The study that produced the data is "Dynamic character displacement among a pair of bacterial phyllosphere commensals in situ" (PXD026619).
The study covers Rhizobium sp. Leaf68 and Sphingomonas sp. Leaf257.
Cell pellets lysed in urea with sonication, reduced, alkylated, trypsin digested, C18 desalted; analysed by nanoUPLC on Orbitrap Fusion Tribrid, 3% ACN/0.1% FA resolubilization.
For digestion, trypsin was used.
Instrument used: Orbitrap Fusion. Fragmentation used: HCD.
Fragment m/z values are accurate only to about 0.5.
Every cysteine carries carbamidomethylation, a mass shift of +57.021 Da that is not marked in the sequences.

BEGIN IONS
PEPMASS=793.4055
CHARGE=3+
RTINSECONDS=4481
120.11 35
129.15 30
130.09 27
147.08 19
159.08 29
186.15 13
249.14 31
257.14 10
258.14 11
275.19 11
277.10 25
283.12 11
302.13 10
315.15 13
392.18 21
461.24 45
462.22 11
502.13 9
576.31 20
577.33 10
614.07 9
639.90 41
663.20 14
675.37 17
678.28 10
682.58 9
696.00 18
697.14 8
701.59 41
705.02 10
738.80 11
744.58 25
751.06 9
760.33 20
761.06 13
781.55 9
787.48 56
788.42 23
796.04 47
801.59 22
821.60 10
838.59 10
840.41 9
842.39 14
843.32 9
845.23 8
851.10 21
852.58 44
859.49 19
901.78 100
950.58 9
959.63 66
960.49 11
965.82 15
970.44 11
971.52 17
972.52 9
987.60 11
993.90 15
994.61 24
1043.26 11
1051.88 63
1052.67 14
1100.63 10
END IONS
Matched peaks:
m/z 120.11: imm. F
m/z 129.15: y1-H2O
m/z 147.08: y1
m/z 159.08: imm. W
m/z 249.14: a2
m/z 257.14: y2-H2O
m/z 258.14: y2-NH3
m/z 275.19: y2
m/z 277.10: b2
m/z 392.18: b3
m/z 461.24: y3
m/z 462.22: y3 isotope
m/z 576.31: y4
m/z 639.90: b11++
m/z 675.37: y5
m/z 678.28: b6
m/z 701.59: y18+++
m/z 751.06: y12++
m/z 760.33: b13++ or b7-NH3
m/z 787.48: precursor-H2O+++
m/z 788.42: y6
m/z 796.04: b14++
m/z 801.59: y13++
m/z 851.10: y14++
m/z 852.58: b15++
m/z 859.49: y7
m/z 901.78: y15++ or b16++
m/z 950.58: b17-H2O++
m/z 959.63: b17++
m/z 965.82: y16++
m/z 987.60: y8
m/z 993.90: y17++
m/z 1051.88: y18++
m/z 1100.63: y9
Best hit: FEDGKTVTREDIQAIVDWQK, 0.99
Chemical formula: C105H164N28O35
Theoretical neutral mass: 2377.1914 Da
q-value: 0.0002
Precursor neutral mass: 2377.195 Da
Residues whose order the peaks leave open: F1-E2, K5-T6, R9-D11